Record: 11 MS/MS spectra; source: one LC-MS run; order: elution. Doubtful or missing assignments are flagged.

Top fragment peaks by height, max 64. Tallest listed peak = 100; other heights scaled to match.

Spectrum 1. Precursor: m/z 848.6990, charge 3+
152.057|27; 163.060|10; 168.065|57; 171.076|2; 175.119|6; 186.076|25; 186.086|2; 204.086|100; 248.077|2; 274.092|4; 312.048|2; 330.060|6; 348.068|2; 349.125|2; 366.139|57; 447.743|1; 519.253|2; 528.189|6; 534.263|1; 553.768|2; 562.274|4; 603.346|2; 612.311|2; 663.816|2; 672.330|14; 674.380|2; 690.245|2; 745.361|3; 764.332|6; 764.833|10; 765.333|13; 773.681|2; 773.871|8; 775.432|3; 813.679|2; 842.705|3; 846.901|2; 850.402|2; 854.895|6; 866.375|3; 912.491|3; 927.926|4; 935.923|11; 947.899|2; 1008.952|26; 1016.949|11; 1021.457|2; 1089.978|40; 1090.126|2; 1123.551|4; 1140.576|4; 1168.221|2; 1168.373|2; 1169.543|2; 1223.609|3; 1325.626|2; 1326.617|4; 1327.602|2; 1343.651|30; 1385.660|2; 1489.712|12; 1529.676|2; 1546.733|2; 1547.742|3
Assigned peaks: HexNAc-2H2O oxonium at 168.065; y1 at 175.119; HexNAc-H2O oxonium at 186.076; HexNAc oxonium at 204.086; b3-NH3 at 349.125; HexHexNAc oxonium at 366.139; y8-H2O++ at 447.743; Hex2HexNAc oxonium at 528.189; y5 at 603.346; Y1++ at 672.330; y6 at 674.380; Y1+Fuc++ at 745.361; Y2++ at 773.871; y7 at 775.432; Y2+Fuc++ at 846.901; Y3++ at 854.895; y8 at 912.491; Y4++ at 935.923; Y5++ at 1016.949; Y0 at 1140.576; Y1 at 1343.651; Y1+Fuc at 1489.712; Y2 at 1546.733; Y2 M+1 at 1547.742
Match: NN[+1403.5073]HTASILDR
ID confidence: highly likely, 90%
Precursor mass error: -0.2 ppm; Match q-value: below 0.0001

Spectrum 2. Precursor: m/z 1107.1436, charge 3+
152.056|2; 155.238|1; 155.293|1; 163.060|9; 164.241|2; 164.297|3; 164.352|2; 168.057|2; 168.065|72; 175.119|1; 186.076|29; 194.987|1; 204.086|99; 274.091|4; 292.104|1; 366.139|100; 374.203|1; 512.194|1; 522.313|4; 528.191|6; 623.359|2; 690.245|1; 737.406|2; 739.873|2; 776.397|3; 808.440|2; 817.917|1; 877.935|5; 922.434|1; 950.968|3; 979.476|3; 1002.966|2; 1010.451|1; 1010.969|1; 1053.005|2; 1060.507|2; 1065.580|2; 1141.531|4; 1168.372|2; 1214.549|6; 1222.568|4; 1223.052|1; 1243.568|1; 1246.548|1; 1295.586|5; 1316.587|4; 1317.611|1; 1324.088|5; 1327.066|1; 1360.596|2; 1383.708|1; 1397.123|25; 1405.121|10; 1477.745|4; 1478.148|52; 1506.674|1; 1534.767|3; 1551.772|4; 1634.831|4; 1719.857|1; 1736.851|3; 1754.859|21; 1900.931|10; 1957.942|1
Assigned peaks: HexNAc-2H2O oxonium at 168.065; y1 at 175.119; HexNAc-H2O oxonium at 186.076; HexNAc oxonium at 204.086; NeuAc-H2O oxonium at 274.091; NeuAc oxonium at 292.104; HexHexNAc oxonium at 366.139; HexHexNAcFuc oxonium at 512.194; y4 at 522.313; Hex2HexNAc oxonium at 528.191; y5 at 623.359; y6 at 737.406; Y4++ at 1002.966; Y1 at 1477.745
Match: AFRYNTSFIR, glycosylated (about 2044 Da of glycan, composition uncertain), taking the precursor as the M+1 isotope peak
ID confidence: highly likely, 90%

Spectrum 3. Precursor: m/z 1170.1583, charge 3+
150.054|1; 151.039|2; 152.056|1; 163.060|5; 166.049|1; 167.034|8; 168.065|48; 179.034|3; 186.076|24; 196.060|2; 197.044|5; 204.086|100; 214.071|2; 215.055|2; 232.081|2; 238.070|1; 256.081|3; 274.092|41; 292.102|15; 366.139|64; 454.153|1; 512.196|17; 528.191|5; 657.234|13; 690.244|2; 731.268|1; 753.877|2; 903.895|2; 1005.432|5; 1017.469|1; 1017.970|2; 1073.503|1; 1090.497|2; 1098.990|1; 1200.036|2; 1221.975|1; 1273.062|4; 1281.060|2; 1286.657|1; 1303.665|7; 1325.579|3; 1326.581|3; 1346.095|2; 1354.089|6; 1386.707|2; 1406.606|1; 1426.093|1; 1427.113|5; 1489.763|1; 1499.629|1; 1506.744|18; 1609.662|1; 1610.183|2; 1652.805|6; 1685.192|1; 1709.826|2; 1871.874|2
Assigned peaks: nothing assigned
Match: unknown

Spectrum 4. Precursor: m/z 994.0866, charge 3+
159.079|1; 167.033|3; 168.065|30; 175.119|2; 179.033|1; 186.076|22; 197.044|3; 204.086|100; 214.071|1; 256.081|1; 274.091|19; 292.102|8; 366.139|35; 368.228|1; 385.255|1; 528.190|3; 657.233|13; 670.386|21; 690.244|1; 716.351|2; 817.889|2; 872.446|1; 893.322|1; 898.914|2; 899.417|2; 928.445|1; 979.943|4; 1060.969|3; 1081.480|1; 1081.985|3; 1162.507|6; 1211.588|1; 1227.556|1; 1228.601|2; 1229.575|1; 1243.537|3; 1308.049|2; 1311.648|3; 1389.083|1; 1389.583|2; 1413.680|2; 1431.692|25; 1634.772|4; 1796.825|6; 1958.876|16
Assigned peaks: HexNAc-2H2O oxonium at 168.065; y1 at 175.119; HexNAc-H2O oxonium at 186.076; HexNAc oxonium at 204.086; NeuAc-H2O oxonium at 274.091; NeuAc oxonium at 292.102; HexHexNAc oxonium at 366.139; y3-NH3 at 368.228; y3 at 385.255; Hex2HexNAc oxonium at 528.190; HexHexNAcNeuAc oxonium at 657.233; y6 at 670.386; Y1++ at 716.351; Y2++ at 817.889; y8 at 872.446; Y3++ at 898.914; Y3++ M+1 at 899.417; Y4++ at 979.943; Y5++ at 1060.969; Y0 at 1228.601; Y1 at 1431.692; Y2 at 1634.772; Y3 at 1796.825; Y4 at 1958.876
Match: EN[+1751.6242]ISDPTSPLR
ID confidence: highly likely, 90%
Precursor mass error: +1.4 ppm; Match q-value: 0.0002

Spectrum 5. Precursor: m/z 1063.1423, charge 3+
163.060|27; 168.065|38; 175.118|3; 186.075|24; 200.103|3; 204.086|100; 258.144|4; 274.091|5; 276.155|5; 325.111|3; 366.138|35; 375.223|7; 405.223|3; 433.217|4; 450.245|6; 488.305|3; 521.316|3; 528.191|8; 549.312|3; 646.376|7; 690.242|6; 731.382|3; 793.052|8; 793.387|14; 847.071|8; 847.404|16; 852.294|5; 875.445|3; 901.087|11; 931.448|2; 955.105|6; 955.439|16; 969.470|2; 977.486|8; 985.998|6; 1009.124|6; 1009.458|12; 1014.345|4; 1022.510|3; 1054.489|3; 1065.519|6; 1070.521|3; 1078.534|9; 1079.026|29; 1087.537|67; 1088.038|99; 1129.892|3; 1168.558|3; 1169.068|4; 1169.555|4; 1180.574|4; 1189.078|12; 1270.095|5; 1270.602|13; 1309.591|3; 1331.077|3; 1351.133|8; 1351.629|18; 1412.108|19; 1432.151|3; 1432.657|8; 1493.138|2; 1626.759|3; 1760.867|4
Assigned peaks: HexNAc-2H2O oxonium at 168.065; HexNAc-H2O oxonium at 186.075; b2 at 200.103; HexNAc oxonium at 204.086; y2-H2O at 258.144; y2 at 276.155; HexHexNAc oxonium at 366.138; y3 at 375.223; b4-NH3 at 433.217; b4 at 450.245; y4 at 488.305; a5 at 521.316; Hex2HexNAc oxonium at 528.191; b5 at 549.312; y6 at 646.376; Y2+++ at 793.052; Y2+++ M+1 at 793.387; Y3+++ at 847.071; Y3+++ M+1 at 847.404; y8 at 875.445; Y4+++ at 901.087; Y5+++ at 955.105; Y5+++ M+1 at 955.439; Y0++ at 985.998; y9 at 1022.510; b10-H2O at 1078.534; Y1++ at 1087.537; Y1++ M+1 at 1088.038; Y2++ at 1189.078; Y3++ at 1270.095; Y3++ M+1 at 1270.602; Y4++ at 1351.133; Y4++ M+1 at 1351.629; Y5++ at 1432.151; Y5++ M+1 at 1432.657
Match: QAIHVGNQTFNDGTIVEK plus an N-glycan near 1216 Da; its composition is open
ID confidence: highly likely, 90%

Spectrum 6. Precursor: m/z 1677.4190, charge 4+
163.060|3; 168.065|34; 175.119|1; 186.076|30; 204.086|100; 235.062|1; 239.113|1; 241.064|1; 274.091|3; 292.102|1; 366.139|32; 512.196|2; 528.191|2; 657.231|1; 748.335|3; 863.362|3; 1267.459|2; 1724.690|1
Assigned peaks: nothing assigned
Match: not identified

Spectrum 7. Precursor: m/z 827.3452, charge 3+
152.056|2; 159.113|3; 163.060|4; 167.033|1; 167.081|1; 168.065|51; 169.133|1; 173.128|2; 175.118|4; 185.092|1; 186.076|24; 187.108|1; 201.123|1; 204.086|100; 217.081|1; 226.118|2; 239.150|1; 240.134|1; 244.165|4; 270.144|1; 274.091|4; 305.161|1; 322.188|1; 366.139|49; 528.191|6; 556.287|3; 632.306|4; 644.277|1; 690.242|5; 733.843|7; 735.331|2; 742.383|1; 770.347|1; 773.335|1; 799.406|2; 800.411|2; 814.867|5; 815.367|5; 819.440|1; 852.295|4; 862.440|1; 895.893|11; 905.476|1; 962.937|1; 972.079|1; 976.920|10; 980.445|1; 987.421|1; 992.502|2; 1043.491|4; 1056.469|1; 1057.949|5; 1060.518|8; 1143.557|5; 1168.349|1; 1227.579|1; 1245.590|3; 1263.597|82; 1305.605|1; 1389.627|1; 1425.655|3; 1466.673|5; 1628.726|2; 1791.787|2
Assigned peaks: internal SV-CO at 159.113; HexNAc-2H2O oxonium at 168.065; y1 at 175.118; HexNAc-H2O oxonium at 186.076; internal SV at 187.108; HexNAc oxonium at 204.086; y2-NH3 at 305.161; y2 at 322.188; HexHexNAc oxonium at 366.139; Hex2HexNAc oxonium at 528.191; y4 at 556.287; Y1++ at 632.306; Y2++ at 733.843; y6 at 742.383; y7 at 799.406; Y3++ at 814.867; Y3++ M+1 at 815.367; Y4++ at 895.893; Y5++ at 976.920; Y0 at 1060.518; Y1 at 1263.597; Y2 at 1466.673; Y3 at 1628.726
Match: FN[+1419.5022]GSVSFFR
ID confidence: highly likely, 90%
Precursor mass error: -0.9 ppm; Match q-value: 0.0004

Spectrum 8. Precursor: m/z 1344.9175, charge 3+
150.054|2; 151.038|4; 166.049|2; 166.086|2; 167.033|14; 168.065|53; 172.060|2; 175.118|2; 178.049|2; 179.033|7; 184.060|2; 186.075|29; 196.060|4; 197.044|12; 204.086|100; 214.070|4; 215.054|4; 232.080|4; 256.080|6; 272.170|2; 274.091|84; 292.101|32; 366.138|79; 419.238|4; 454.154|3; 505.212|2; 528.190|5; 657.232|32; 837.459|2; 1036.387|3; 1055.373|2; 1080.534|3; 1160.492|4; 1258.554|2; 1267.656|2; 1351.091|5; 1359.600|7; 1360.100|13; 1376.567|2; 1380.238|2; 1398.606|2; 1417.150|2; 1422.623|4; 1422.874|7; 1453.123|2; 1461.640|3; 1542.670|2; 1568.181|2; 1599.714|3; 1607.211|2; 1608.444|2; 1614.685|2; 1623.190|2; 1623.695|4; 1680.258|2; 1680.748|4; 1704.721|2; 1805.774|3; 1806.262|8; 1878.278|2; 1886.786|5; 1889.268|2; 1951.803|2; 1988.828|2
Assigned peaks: nothing assigned
Match: unknown

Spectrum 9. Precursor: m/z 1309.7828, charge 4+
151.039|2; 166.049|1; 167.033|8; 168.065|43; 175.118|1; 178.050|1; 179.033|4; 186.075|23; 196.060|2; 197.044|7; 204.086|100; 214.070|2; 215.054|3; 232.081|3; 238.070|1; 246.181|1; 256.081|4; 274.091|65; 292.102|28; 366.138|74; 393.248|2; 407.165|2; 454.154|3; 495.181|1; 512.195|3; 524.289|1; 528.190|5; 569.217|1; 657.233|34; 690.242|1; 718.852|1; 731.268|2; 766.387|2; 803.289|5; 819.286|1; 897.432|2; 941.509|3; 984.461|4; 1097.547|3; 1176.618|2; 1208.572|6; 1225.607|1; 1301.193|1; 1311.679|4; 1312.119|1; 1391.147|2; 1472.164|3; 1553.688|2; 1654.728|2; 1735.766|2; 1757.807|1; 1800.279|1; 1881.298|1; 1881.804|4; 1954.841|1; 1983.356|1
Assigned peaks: HexNAc-2H2O oxonium at 168.065; HexNAc-H2O oxonium at 186.075; HexNAc oxonium at 204.086; y2 at 246.181; NeuAc-H2O oxonium at 274.091; NeuAc oxonium at 292.102; HexHexNAc oxonium at 366.138; y3 at 393.248; y4 at 524.289; Hex2HexNAc oxonium at 528.190; HexHexNAcNeuAc oxonium at 657.233; y7 at 766.387; y8 at 897.432; y9 at 984.461; y10 at 1097.547; y11-NH3 at 1208.572; y11 at 1225.607; Y3++ at 1391.147; Y4++ at 1472.164
Match: TLNQSSDELQLSMGNAMFVK carrying about 3023 Da of N-glycan of unsettled composition
ID confidence: highly likely, 90%

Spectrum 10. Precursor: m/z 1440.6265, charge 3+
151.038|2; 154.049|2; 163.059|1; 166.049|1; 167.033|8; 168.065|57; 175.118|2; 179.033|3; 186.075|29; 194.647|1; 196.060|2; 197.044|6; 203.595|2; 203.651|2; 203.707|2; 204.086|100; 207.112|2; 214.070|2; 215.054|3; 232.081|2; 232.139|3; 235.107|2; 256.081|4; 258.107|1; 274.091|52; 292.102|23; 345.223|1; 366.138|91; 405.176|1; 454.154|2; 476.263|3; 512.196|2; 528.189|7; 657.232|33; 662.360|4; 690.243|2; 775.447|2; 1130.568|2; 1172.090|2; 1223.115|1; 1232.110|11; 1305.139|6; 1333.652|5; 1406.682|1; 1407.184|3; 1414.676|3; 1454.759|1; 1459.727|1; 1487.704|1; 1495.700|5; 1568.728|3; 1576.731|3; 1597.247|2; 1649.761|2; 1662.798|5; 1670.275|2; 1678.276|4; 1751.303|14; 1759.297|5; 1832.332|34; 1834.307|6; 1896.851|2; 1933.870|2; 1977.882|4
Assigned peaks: HexNAc-2H2O oxonium at 168.065; y1 at 175.118; HexNAc-H2O oxonium at 186.075; HexNAc oxonium at 204.086; a2 at 207.112; y2 at 232.139; b2 at 235.107; internal QE at 258.107; NeuAc-H2O oxonium at 274.091; NeuAc oxonium at 292.102; y3 at 345.223; HexHexNAc oxonium at 366.138; internal QEF at 405.176; y4 at 476.263; HexHexNAcFuc oxonium at 512.196; Hex2HexNAc oxonium at 528.189; HexHexNAcNeuAc oxonium at 657.232; y6 at 662.360; y7 at 775.447; Y0++ at 1130.568; Y1++ at 1232.110; Y1+Fuc++ at 1305.139; Y2++ at 1333.652; Y2+Fuc++ at 1406.682; Y2+Fuc++ M+1 at 1407.184; Y3++ at 1414.676; Y4++ at 1495.700; Y5++ at 1576.731
Match: AYIQEFQEFSKN[+2059.7349]ISVMLGR
ID confidence: highly likely, 90%
Precursor mass error: -3.0 ppm; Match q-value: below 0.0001

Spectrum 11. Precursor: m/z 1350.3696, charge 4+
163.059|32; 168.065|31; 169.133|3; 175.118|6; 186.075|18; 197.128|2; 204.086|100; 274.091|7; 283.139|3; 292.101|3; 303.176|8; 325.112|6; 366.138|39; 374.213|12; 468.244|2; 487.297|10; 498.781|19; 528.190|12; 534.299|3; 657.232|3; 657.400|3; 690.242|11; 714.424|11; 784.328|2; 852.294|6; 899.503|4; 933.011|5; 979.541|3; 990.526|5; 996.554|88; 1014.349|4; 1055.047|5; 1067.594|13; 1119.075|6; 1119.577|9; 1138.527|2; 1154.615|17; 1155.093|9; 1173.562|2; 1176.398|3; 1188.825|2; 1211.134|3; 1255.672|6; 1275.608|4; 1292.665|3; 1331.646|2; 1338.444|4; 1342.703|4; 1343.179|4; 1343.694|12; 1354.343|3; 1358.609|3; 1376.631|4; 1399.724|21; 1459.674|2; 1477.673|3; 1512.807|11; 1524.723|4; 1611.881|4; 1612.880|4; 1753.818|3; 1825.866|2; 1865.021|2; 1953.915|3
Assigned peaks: nothing assigned
Match: unknown

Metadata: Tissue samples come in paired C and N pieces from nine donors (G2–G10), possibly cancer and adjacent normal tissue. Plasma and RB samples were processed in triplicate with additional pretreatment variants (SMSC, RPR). Cleaved with trypsin. Fragment ions were generated by HCD.